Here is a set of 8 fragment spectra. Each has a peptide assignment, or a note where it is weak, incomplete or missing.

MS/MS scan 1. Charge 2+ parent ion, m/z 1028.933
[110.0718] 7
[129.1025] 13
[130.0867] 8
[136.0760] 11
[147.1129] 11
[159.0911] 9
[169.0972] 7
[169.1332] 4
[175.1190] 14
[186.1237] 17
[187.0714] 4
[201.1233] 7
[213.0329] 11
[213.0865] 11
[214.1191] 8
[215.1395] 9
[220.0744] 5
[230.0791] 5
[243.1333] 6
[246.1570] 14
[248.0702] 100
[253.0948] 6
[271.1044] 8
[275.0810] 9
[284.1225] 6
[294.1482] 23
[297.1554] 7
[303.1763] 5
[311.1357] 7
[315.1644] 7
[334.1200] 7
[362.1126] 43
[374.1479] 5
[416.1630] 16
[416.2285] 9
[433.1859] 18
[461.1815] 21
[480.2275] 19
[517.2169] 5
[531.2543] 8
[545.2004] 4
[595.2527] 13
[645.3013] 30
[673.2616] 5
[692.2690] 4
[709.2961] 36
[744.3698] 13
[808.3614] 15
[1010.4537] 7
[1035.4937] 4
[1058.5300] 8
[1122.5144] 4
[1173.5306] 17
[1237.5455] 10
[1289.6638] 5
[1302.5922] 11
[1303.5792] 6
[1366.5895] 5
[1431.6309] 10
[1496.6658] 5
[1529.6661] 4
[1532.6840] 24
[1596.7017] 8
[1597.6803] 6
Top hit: SC(+57.02)NVTEEDSNLVNDWM(+15.99)K
P(correct): 98%
Annotated peaks:
  248.0702 b2
  362.1126 b3
  709.2961 y5
  645.3013 y5-CH4SO
  1532.6840 y13-CH4SO
  294.1482 y2
  461.1815 b4
  480.2275 y3
  433.1859 a4
  186.1237 internal-NV-CO
  808.3614 y6
  595.2527 y4
  744.3698 y6-CH4SO
  129.1025 y1-H2O
  147.1129 y1
  1302.5922 y11-CH4SO
  1237.5455 y10
  1431.6309 y12-CH4SO
  159.0911 imm. W
  416.2285 y3-CH4SO
  275.0810 internal-C(+57.02)N
  214.1191 internal-NV
  1058.5300 y9-CH4SO
  130.0867 y1-NH3
  531.2543 y4-CH4SO
  297.1554 internal-NVT-H2O
  315.1644 internal-NVT
  201.1233 internal-VT
  334.1200 a3
  230.0791 internal-ND
  1366.5895 y11
  220.0744 a2
  673.2616 b6-H2O
  374.1479 internal-C(+57.02)NV
  1122.5144 y9
  692.2690 y5-NH3
  545.2004 b5-NH3
  1035.4937 y8

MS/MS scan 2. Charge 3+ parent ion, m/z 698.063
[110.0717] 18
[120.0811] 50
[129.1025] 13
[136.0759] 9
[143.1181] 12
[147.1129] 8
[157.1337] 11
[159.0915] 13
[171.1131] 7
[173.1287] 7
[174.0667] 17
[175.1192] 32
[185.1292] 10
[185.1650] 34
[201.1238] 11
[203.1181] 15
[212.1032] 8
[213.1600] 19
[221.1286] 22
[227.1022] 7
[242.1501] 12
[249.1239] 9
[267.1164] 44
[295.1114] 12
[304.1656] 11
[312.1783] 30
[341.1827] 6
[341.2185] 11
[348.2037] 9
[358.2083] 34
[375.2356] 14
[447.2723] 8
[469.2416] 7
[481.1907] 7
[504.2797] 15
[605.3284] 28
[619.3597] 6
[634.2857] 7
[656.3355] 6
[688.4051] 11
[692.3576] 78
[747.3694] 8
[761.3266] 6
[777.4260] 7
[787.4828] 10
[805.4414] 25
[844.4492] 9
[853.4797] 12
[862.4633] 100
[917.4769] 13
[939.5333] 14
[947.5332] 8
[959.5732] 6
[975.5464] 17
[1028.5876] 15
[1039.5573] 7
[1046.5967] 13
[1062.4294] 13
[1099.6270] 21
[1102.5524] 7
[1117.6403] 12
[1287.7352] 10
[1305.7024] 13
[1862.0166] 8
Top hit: VLQPLHVTASALGLSTETVR
P(correct): 99%
Annotated peaks:
  862.4633 y8
  692.3576 y6
  185.1650 a2
  358.2083 y3-NH3
  175.1192 y1
  605.3284 y5
  805.4414 y7
  1099.6270 b11-H2O
  213.1600 b2
  110.0717 imm. H
  975.5464 y9
  1028.5876 b10-H2O
  504.2797 y4
  375.2356 y3
  1046.5967 b10
  1305.7024 y13
  1117.6403 b11
  143.1181 internal-LG-CO
  242.1501 internal-LQ
  157.1337 internal-AL-CO
  341.2185 b3
  201.1238 internal-VT
  787.4828 b7
  1287.7352 b13
  185.1292 internal-AL
  844.4492 y8-H2O
  348.2037 internal-PLH
  1862.0166 y18-H2O
  447.2723 internal-PLHV
  171.1131 internal-LG
  173.1287 internal-VT-CO
  959.5732 b9
  619.3597 internal-PLHVTA

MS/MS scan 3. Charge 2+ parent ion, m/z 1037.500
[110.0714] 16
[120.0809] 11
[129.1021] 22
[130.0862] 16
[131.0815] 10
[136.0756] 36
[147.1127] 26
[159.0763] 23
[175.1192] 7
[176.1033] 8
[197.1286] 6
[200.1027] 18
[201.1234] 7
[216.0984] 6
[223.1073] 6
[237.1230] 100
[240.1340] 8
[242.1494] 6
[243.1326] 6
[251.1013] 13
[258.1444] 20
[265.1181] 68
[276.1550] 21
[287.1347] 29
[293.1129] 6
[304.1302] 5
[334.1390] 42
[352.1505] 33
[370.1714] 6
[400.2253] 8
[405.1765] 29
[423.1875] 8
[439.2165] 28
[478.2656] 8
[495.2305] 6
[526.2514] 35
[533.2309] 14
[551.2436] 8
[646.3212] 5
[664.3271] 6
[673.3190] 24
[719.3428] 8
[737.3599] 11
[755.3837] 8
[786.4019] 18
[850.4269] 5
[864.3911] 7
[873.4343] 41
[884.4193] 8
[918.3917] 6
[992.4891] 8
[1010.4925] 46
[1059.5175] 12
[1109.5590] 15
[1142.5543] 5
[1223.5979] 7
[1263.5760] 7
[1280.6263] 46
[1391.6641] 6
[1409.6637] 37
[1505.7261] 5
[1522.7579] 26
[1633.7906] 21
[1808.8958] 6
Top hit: TYSAQLEGNVHSLFSYEK as its M+1 isotope
P(correct): 99%
Annotated peaks:
  237.1230 a2
  265.1181 b2
  1010.4925 y8
  1280.6263 y11
  334.1390 b3-H2O
  873.4343 y7
  1409.6637 y12
  136.0756 imm. Y
  526.2514 y4
  352.1505 b3
  287.1347 internal-SAQ
  405.1765 b4-H2O
  439.2165 y3
  1522.7579 y13
  147.1127 y1
  673.3190 y5
  159.0763 internal-SA
  129.1021 y1-H2O
  276.1550 y2
  1633.7906 y14-NH3
  258.1444 y2-H2O
  200.1027 internal-AQ
  786.4019 y6
  110.0714 imm. H
  130.0862 y1-NH3
  1109.5590 y9
  533.2309 b5-H2O
  251.1013 internal-YS
  120.0809 imm. F
  131.0815 internal-SA-CO
  423.1875 b4
  992.4891 y8-H2O
  551.2436 b5
  1223.5979 y10
  201.1234 internal-SL
  1391.6641 y12-H2O
  242.1494 internal-QL
  1808.8958 y16
  223.1073 internal-YS-CO
  243.1326 internal-LE
  293.1129 internal-YE
  664.3271 b6
  646.3212 b6-H2O
  1505.7261 y13-NH3

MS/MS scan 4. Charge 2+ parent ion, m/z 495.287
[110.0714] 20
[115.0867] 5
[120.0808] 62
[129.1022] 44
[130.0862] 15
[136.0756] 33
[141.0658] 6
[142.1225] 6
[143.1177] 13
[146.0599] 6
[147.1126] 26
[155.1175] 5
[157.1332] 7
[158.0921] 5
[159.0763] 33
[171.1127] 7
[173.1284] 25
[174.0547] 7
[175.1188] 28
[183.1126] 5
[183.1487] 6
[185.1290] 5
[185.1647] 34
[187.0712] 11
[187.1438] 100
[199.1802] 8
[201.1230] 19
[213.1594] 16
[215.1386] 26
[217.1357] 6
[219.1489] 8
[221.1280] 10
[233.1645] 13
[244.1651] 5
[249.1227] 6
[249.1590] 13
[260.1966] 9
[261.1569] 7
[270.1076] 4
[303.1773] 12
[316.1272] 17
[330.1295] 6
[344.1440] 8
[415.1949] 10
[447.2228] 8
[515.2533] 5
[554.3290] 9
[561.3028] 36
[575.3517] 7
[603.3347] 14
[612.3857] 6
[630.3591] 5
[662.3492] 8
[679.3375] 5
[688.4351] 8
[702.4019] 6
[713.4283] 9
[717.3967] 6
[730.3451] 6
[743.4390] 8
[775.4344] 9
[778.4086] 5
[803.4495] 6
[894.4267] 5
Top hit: TILTPW(+31.99)VK
P(correct): 85%
Annotated peaks:
  187.1438 a2
  129.1022 y1-H2O
  561.3028 y4
  215.1386 b2
  147.1126 y1
  130.0862 y1-NH3
  415.1949 internal-PW(+31.99)V
  775.4344 y6
  447.2228 y3-NH3
  662.3492 y5

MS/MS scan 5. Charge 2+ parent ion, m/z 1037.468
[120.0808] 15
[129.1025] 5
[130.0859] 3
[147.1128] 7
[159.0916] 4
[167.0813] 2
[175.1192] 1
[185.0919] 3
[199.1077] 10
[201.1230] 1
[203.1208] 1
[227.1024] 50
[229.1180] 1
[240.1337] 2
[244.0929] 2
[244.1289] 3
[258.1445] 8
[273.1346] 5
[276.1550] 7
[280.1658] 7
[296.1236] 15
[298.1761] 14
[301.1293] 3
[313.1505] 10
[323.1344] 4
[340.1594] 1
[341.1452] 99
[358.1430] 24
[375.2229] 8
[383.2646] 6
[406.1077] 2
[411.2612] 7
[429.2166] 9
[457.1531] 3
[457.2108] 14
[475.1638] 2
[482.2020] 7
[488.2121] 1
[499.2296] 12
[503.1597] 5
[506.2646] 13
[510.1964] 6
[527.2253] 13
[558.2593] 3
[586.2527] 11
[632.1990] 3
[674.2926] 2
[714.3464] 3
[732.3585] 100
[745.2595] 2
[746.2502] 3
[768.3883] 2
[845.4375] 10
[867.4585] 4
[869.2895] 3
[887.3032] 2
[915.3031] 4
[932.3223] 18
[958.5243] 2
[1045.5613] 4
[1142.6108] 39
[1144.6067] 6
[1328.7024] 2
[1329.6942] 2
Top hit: C(+39.99)DFPENWPSLIPEMVEK
P(correct): 70%
Annotated peaks:
  732.3585 y6
  341.1452 internal-PEN
  227.1024 internal-PE
  1142.6108 y10
  358.1430 internal-PEM
  932.3223 b7
  120.0808 imm. F
  298.1761 internal-PSL
  457.2108 internal-PEMV
  527.2253 internal-PENW
  506.2646 y4
  586.2527 internal-PEMVE
  199.1077 internal-PE-CO
  845.4375 y7
  375.2229 y3
  258.1445 y2-H2O
  276.1550 y2
  280.1658 internal-PSL-H2O
  147.1128 y1
  411.2612 internal-PSLI
  273.1346 internal-NW-CO
  129.1025 y1-H2O
  503.1597 b4
  1045.5613 y9
  323.1344 internal-PEN-H2O
  159.0916 imm. W
  915.3031 b7-NH3
  632.1990 b5
  301.1293 internal-NW
  130.0859 y1-NH3
  746.2502 b6
  714.3464 y6-H2O
  185.0919 internal-PS
  1329.6942 y11 isotope
  167.0813 internal-PS-H2O
  1328.7024 y11
  406.1077 b3
  475.1638 a4
  244.0929 internal-EN
  958.5243 y8
  488.2121 internal-FPEN
  229.1180 internal-VE
  201.1230 internal-SL

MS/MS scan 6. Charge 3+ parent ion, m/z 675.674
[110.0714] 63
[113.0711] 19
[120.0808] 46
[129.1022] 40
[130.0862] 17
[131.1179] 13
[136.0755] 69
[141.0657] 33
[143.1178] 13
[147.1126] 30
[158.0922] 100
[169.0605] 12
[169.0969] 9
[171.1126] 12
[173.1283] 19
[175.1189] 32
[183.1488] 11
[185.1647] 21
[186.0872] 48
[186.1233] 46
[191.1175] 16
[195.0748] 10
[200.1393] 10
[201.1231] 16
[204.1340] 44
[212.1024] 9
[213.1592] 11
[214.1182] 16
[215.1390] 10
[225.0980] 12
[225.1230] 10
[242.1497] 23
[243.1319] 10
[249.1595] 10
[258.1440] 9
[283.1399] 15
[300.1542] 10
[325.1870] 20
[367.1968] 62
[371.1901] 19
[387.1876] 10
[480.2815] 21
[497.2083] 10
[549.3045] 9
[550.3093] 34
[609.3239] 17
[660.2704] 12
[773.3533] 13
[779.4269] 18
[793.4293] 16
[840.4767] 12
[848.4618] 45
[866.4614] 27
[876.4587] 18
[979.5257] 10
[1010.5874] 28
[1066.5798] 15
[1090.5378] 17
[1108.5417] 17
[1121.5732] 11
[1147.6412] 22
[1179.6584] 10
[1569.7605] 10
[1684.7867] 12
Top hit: NASGQSHYLSLSGLEIYGK as its M+1 isotope
P(correct): 99%
Annotated peaks:
  158.0922 a2
  136.0755 imm. Y
  110.0714 imm. H
  367.1968 y3
  186.0872 b2
  186.1233 y2-H2O
  204.1340 y2
  129.1022 y1-H2O
  147.1126 y1
  866.4614 y8
  480.2815 y4
  173.1283 internal-LS-CO
  876.4587 y16(2+)
  779.4269 y7
  130.0862 y1-NH3
  609.3239 y5
  201.1231 internal-LS
  1066.5798 y10
  143.1178 internal-GL-CO
  169.0605 b2-NH3
  225.0980 internal-SH
  171.1126 internal-GL
  387.1876 internal-SGLE
  1179.6584 y11
  243.1319 internal-LE
  300.1542 internal-GLE
  225.1230 internal-LE-H2O
  215.1390 internal-LE-CO
  258.1440 internal-LSG

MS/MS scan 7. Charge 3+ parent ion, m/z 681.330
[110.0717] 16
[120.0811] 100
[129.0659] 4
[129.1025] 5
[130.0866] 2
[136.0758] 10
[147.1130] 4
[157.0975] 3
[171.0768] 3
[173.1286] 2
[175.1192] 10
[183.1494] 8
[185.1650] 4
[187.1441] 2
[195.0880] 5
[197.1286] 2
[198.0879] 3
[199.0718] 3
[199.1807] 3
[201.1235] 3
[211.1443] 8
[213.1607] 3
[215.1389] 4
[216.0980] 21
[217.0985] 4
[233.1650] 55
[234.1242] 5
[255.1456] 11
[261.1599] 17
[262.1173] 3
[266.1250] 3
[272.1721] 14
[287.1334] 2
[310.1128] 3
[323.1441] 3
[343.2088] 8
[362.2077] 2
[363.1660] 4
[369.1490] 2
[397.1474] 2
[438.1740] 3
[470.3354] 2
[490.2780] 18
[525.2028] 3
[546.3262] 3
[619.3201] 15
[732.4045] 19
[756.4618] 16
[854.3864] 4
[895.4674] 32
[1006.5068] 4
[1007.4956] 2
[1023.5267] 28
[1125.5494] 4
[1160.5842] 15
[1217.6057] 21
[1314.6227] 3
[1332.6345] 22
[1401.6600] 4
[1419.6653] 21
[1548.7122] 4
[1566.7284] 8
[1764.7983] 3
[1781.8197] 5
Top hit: FLTNFSN(+0.98)GHQYLEFAPR
P(correct): 98%
Annotated peaks:
  120.0811 imm. F
  233.1650 a2
  895.4674 y7
  1023.5267 y8
  1332.6345 y11
  1217.6057 y10
  216.0980 internal-TN
  1419.6653 y12
  732.4045 y6
  490.2780 y4
  261.1599 b2
  110.0717 imm. H
  619.3201 y5
  1160.5842 y9
  272.1721 y2
  255.1456 y2-NH3
  136.0758 imm. Y
  175.1192 y1
  1566.7284 y13
  343.2088 y3
  234.1242 internal-NF-CO
  195.0880 internal-GH
  1781.8197 y15
  363.1660 internal-TNF
  215.1389 internal-LT
  1548.7122 y13-H2O
  1006.5068 y8-NH3
  1401.6600 y12-H2O
  1764.7983 y15-NH3
  266.1250 internal-HQ
  262.1173 internal-NF
  323.1441 internal-GHQ
  310.1128 internal-N(+0.98)GH
  1314.6227 y11-H2O
  198.0879 internal-TN-H2O
  438.1740 internal-N(+0.98)GHQ
  397.1474 internal-SN(+0.98)GH
  362.2077 b3
  197.1286 internal-LT-H2O
  187.1441 internal-LT-CO

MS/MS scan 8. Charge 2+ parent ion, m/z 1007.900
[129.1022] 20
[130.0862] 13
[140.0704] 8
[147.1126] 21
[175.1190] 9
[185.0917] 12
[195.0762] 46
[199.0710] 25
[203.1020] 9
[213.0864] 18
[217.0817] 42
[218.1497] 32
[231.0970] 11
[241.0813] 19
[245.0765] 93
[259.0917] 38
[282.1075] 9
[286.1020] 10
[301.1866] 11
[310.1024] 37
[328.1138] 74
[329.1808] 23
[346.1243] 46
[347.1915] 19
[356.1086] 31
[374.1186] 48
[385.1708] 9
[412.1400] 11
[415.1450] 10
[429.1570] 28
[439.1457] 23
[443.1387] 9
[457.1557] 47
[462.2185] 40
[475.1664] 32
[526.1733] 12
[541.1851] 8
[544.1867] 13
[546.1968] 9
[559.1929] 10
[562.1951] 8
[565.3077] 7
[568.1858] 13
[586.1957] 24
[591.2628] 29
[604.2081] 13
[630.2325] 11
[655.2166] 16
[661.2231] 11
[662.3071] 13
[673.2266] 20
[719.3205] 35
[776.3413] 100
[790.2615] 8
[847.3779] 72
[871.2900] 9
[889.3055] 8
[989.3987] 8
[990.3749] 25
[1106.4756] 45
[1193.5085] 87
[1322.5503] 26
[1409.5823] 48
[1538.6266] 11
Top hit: ETDEESESVC(+57.02)AGGAEDEAK as its M+2 isotope
P(correct): 99%
Annotated peaks:
  776.3413 y8
  245.0765 internal-DE
  1193.5085 y12
  328.1138 b3-H2O
  847.3779 y9
  374.1186 internal-DEE
  1409.5823 y14
  457.1557 b4-H2O
  346.1243 b3
  1106.4756 y11
  217.0817 internal-TD
  462.2185 y4
  259.0917 internal-EE
  719.3205 y7
  218.1497 y2
  475.1664 b4
  356.1086 internal-DEE-H2O
  591.2628 y5
  1322.5503 y13
  199.0710 internal-TD-H2O
  990.3749 y10-NH3
  586.1957 b5-H2O
  329.1808 y3-H2O
  147.1126 y1
  129.1022 y1-H2O
  673.2266 b6-H2O
  347.1915 y3
  241.0813 internal-EE-H2O
  213.0864 b2-H2O
  604.2081 b5
  130.0862 y1-NH3
  231.0970 b2
  1538.6266 y15
  203.1020 a2
  889.3055 b8-H2O
  989.3987 y10-H2O

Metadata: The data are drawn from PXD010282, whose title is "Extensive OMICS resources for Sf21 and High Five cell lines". The study covers Spodoptera frugiperda and Trichoplusia ni. Protease for the digest: trypsin. Peaks come from MaxQuant's processed lists, in which most multiply charged fragments are given as 1+.